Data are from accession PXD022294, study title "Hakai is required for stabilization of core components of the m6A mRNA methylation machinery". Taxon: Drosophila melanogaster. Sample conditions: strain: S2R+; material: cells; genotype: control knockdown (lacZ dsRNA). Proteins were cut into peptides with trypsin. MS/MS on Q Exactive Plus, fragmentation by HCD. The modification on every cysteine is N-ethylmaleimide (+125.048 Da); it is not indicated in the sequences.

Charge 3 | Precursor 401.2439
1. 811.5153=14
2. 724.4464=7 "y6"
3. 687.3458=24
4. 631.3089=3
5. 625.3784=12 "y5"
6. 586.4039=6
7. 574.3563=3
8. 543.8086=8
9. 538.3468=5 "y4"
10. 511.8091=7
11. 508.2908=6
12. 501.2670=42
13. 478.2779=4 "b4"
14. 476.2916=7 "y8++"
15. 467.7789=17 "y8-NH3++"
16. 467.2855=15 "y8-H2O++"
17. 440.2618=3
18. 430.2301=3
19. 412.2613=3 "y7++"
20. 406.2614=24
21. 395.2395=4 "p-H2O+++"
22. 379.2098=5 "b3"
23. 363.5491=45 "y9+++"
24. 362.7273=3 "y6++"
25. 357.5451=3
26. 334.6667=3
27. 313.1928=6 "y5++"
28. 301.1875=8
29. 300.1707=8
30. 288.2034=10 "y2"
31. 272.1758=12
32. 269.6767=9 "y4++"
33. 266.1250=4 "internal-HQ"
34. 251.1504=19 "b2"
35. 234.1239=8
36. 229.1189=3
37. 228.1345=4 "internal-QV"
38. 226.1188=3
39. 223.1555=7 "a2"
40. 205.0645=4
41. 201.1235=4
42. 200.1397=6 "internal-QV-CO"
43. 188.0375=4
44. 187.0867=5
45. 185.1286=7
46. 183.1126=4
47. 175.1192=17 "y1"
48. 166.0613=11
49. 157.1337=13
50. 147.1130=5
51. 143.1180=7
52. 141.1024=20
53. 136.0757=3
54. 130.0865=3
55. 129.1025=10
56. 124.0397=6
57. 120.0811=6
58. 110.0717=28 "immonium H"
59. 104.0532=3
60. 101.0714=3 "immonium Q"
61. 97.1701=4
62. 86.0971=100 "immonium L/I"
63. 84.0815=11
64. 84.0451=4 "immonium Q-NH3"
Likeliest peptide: LHQVVSHLIR
Match confidence: 99%
Monoisotopic mass: 1200.7091 Da; Error: +0.6 ppm; Protein: Probable ubiquitin carboxyl-terminal hydrolase FAF (faf, P55824); Position in protein: 2318-2327; Precursor neutral mass: 1200.710 Da; Residues the ladder does not order: H7-L8